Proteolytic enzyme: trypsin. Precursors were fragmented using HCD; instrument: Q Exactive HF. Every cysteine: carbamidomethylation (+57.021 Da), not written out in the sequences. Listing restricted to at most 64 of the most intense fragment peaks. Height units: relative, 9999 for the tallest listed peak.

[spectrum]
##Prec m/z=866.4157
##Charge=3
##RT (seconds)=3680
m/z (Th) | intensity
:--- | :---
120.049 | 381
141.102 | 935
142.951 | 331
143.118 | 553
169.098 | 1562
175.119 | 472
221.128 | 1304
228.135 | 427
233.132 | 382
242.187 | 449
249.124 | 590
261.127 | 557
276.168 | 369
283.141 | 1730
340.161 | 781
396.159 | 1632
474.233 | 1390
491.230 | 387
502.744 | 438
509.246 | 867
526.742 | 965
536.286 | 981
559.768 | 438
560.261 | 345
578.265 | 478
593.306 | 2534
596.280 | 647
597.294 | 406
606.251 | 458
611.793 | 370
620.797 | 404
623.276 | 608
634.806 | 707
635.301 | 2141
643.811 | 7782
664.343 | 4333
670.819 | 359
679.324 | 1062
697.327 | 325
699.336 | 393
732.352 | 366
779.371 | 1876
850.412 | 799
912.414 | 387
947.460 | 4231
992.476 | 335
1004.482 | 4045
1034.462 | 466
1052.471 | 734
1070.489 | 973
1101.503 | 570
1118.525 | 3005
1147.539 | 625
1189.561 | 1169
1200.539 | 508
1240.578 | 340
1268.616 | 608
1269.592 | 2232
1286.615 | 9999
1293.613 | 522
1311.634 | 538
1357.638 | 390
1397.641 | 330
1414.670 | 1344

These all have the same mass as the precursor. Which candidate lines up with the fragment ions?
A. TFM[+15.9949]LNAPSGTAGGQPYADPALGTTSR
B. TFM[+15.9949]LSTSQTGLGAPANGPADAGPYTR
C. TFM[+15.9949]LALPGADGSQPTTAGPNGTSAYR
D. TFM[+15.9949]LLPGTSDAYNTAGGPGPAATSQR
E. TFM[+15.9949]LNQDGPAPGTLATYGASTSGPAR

B, which is TFM[+15.9949]LSTSQTGLGAPANGPADAGPYTR. Number of matched b and y ions: 5 for A, 27 for B, 5 for C, 4 for D and 5 for E.

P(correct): 0.99
Fragment annotation: internal-AP-CO (141.102), internal-AP (169.098), y_1 (175.119), a_2 (221.128), internal-GLG (228.135), internal-M[+15.9949]L-CO (233.132), b_2 (249.124), internal-M[+15.9949]L (261.127), y_2 (276.168), internal-PAN (283.141), internal-PANG (340.161), b_3 (396.159), y_9 2+ (474.233), b_4-H2O (491.230), y_10 2+ (502.744), b_4 (509.246), y_4 (536.286), y_11 2+ (559.768), b_5-H2O (578.265), y_5 (593.306), b_5 (596.280), y_13-H2O 2+ (634.806), y_13-NH3 2+ (635.301), y_13 2+ (643.811), y_6 (664.343), y_14-NH3 2+ (670.819), y_14 2+ (679.324), b_6 (697.327), y_7 (779.371), y_8 (850.412), b_8 (912.414), y_9 (947.460), y_21-H2O 2+ (992.476), y_10 (1004.482), b_10-H2O (1052.471), b_10 (1070.489), y_11-NH3 (1101.503), y_11 (1118.525), y_12 (1189.561), b_12 (1240.578), y_13-H2O (1268.616), y_13-NH3 (1269.592), y_13 (1286.615), b_13-H2O (1293.613), b_13 (1311.634), y_15-NH3 (1397.641), y_15 (1414.670)